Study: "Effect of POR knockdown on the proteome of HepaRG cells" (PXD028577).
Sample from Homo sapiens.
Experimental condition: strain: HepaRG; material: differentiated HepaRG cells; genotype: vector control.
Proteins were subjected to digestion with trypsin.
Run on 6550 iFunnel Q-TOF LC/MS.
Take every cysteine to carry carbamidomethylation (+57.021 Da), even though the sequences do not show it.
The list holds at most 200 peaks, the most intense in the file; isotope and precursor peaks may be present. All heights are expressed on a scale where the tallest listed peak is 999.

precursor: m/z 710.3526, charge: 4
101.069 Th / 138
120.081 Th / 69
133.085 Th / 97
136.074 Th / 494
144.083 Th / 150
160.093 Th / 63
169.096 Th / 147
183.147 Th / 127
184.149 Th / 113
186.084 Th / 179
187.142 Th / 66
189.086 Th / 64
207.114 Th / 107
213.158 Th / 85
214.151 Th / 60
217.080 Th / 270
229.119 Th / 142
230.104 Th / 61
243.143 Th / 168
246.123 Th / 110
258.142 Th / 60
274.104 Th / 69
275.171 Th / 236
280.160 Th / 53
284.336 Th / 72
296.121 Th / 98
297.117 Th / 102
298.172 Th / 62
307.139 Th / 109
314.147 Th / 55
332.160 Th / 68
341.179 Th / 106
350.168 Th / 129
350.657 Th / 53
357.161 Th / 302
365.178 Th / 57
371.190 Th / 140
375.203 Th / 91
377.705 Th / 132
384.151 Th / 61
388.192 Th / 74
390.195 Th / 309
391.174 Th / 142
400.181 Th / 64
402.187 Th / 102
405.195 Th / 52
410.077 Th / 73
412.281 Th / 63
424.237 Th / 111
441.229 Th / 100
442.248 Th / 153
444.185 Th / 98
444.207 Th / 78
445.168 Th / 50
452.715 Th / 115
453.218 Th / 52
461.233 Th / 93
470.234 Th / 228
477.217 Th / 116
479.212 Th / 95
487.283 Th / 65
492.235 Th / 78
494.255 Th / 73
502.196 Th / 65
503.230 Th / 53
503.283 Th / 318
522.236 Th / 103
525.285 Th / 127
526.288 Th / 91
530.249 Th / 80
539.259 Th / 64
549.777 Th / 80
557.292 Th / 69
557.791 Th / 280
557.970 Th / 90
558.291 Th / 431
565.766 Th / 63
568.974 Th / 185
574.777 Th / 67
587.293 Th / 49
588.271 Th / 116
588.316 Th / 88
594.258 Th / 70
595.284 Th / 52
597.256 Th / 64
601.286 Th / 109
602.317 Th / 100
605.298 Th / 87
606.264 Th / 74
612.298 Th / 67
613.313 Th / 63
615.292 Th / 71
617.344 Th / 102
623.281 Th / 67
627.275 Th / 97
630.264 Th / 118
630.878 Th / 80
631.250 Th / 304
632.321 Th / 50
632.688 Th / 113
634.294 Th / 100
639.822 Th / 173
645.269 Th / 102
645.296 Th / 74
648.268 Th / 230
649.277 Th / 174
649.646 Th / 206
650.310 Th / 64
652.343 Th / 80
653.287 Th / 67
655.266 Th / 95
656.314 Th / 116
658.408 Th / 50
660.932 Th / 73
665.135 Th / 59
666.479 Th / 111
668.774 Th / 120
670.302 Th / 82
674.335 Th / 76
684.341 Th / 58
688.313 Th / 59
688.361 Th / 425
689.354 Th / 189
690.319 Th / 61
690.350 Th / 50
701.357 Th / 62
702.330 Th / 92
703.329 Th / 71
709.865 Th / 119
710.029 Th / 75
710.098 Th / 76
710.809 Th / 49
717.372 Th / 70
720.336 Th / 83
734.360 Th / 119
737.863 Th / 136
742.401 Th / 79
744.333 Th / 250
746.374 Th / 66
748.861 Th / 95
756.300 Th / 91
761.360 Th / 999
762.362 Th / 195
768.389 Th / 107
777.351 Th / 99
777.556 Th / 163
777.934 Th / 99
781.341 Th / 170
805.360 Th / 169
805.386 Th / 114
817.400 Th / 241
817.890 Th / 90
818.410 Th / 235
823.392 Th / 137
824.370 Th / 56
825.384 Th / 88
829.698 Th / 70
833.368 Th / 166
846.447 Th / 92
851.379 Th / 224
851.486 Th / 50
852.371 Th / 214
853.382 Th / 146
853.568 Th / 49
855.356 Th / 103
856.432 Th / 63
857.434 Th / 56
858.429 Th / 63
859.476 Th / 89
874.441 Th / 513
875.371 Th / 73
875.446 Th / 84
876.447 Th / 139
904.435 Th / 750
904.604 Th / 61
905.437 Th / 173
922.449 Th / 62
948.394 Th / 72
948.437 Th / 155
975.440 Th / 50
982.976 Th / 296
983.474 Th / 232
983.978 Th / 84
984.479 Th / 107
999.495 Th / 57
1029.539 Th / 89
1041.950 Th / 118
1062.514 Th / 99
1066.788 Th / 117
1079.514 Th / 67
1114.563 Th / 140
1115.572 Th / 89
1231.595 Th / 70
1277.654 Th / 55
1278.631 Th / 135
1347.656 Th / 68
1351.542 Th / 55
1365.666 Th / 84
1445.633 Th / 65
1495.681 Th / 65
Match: QEFGWLIPMQLMSYPLSEGQLDQK (90%)
Mods: none
Elemental formula: C129H196N30O38S2
Theoretical neutral mass: 2837.3768 Da
Cleavages seen: 12 of 23
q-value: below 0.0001
Order taken from the database: Q1-W5, P8-L11, M12-S13, P15-L16, G19-Q20, Q23-K24
Explained peaks: 101.069 a1, 120.081 Imm-F, 136.074 Imm-Y, 243.143 y4-H2O²⁺, 258.142 y2-NH3, 274.104 SEG internal, 275.171 y2, 332.160 LMS internal, 357.161 PMQ internal, 390.195 y3, 391.174 FGW internal, 444.185 b4-H2O, 444.207 y8-NH3²⁺, 445.168 b4-NH3, 452.715 y8²⁺, 453.218 y8²⁺ M+1, 503.283 y4, 557.791 y10²⁺, 601.286 PMQLM internal, 612.298 PLSEGQ internal, 630.264 b5-H2O, 631.250 b5-NH3, 648.268 b5, 649.277 b5 M+1, 674.335 y12-NH3²⁺, 688.313 PMQLMS internal, 688.361 y6, 744.333 b6-NH3, 761.360 b6, 762.362 b6 M+1, 817.400 y7, 818.410 y7 M+1, 846.447 a7, 856.432 b7-H2O, 857.434 b7-H2O M+1, 874.441 b7, 875.446 b7 M+1, 904.435 y8, 905.437 y8 M+1, 982.976 y17²⁺, 983.474 y17²⁺ M+1, 983.978 y17²⁺ M+2, 984.479 y17²⁺ M+3, 999.495 y9-H2O, 1114.563 y10, 1115.572 y10 M+1, 1277.654 y11, 1347.656 y12-NH3, 1495.681 y13